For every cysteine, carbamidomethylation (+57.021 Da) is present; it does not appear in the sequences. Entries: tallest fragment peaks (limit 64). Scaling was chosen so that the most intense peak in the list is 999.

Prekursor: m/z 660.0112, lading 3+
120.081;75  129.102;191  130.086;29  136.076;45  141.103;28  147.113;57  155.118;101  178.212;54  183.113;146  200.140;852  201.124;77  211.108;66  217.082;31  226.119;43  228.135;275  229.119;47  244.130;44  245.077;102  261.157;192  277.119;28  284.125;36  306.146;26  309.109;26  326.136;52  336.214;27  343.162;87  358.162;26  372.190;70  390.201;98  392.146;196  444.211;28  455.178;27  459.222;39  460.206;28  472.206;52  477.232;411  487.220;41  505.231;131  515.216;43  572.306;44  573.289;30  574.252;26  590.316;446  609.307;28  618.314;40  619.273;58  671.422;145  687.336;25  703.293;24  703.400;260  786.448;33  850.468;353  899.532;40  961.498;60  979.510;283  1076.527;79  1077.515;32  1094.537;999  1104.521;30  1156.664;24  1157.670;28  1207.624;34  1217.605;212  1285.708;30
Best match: unknown
Neutral mass: 1977.012 Da

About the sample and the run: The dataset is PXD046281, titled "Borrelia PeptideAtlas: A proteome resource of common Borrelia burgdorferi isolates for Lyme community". This sample is of Borreliella burgdorferi origin.